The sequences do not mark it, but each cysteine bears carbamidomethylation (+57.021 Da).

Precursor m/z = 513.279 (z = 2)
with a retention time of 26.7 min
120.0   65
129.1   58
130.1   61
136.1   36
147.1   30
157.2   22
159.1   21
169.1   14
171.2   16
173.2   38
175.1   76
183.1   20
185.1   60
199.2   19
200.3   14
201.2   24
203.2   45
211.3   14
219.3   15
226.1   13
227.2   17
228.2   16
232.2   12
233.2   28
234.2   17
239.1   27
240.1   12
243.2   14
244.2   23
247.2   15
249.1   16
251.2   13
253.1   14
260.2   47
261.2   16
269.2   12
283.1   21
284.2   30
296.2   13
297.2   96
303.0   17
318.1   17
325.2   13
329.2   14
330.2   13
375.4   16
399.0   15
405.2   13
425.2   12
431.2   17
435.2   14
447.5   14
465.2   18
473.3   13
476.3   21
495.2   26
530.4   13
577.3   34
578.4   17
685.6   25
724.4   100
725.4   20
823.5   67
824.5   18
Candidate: TTVFTTDLK
Confidence: very high
Other possibilities: none close
Theoretical neutral mass: 1024.5441 Da
Share of listed intensity explained: 48%
Bond coverage: 7 of 8
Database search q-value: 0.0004
Protein match: RutC family protein BU371 (BU371, P57452)
Location: 74-82
Order taken from the database: none
Fragment ions:
m/z 724.4: y6
m/z 175.1: a2
m/z 823.5: y7
m/z 120.0: immonium F
m/z 130.1: y1-NH3
m/z 185.1: b2-H2O
m/z 129.1: y1-H2O
m/z 260.2: y2
m/z 203.2: b2
m/z 577.3: y5
m/z 147.1: y1
m/z 284.2: b3-H2O
m/z 476.3: y4
m/z 725.4: y6 13C
m/z 824.5: y7 13C
m/z 578.4: y5 13C
m/z 431.2: b4-H2O
m/z 375.4: y3
m/z 243.2: y2-NH3

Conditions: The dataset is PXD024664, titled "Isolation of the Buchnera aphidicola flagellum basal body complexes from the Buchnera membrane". Sample from Buchnera aphidicola str. APS (Acyrthosiphon pisum). Conditions of this sample: strain: APS (symbiont of Acyrthosiphon pisum); material: Buchnera cells isolated from pea aphids; host: Acyrthosiphon pisum line LSR1, 4th instar. The digesting enzyme was trypsin. MS/MS acquired on Orbitrap Fusion. Fragment m/z values are accurate only to about 0.5.